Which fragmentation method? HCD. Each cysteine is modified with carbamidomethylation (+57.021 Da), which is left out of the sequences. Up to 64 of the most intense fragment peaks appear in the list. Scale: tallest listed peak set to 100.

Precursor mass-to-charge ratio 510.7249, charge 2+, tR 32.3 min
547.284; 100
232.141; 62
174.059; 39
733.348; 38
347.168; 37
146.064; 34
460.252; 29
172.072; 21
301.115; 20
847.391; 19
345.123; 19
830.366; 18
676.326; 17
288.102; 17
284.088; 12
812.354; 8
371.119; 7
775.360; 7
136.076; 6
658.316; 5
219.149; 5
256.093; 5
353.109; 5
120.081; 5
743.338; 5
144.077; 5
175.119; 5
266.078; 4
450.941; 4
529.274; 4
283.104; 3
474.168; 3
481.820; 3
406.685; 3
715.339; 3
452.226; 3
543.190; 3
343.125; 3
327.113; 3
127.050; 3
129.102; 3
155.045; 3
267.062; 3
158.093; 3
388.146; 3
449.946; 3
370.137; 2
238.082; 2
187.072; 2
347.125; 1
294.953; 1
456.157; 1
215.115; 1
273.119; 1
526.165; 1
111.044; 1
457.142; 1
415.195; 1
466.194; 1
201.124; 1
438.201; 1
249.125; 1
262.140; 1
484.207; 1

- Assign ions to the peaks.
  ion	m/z
y1 +R	175.119
y2 +G	232.141
y3 +D	347.168
y4 +L	460.252
y5 +S	547.284
y6 +E	676.326
y7 +G	733.348
y8 +N	847.391
b1 +(+42.01)-M	174.059
b2 +N	288.102
b3 +G	345.123
b4 +E	474.168
y1-NH3	158.093
y2-NH3	215.115
y5-H2O	529.274
y6-H2O	658.316
y7-H2O	715.339
y8-NH3	830.366
y8-H2O++	415.195
b3-H2O	327.113
b4-H2O	456.157
b4-NH3	457.142
b5-H2O	543.190
a1	146.064
internal NG-CO	144.077
internal NG	172.072
internal GE	187.072
internal SL	201.124
internal NGE-H2O	283.104
internal NGE	301.115
internal NGES	388.146

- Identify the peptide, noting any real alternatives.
  (+42.01)-MNGESLDGR
Estimated probability: 99%

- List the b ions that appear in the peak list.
  b1, b2, b3 and b4.